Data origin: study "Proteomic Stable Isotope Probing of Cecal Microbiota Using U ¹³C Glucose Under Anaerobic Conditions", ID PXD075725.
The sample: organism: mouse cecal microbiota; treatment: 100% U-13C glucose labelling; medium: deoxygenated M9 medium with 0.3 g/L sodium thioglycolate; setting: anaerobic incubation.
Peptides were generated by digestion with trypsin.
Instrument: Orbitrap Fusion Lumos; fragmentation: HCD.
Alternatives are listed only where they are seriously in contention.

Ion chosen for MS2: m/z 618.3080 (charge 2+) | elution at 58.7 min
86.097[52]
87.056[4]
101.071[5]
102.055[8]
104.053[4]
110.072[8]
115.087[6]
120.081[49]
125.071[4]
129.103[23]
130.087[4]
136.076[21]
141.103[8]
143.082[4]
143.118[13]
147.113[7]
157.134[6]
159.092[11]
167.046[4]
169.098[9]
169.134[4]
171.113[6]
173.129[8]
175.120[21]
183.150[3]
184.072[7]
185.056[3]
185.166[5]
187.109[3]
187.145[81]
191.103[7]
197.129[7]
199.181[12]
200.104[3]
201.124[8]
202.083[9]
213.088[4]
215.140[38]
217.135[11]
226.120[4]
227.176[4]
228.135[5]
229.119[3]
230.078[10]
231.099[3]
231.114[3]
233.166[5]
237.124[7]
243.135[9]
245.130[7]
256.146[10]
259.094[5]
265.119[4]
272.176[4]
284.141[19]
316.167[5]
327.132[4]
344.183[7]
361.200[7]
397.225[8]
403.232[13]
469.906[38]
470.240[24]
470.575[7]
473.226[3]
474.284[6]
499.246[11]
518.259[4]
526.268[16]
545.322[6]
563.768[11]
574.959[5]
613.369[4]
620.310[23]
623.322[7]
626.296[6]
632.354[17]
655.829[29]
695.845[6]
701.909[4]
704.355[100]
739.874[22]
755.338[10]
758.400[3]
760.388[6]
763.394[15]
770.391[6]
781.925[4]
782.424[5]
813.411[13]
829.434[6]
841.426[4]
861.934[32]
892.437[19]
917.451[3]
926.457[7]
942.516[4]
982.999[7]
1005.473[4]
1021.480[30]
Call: TLEEMSALWR
Certainty: 0.99
Mods: none | Formula: C54H86N14O17S | Error: -0.1 ppm | Cleavages seen: 8 of 9 | Neutral mass: 1234.601 Da | Residues the ladder does not order: T1-L2
What each peak is: imm(L/I) 86.097 | imm(E) 102.055 | imm(M) 104.053 | imm(W) 159.092 | y1 175.120 | a2 187.145 | b2-H2O 197.129 | b2 215.140 | b3 344.183 | y2 361.200 | b4 473.226 | y3 474.284 | y4 545.322 | y5 632.354 | y6 763.394 | y7 892.437 | y8 1021.480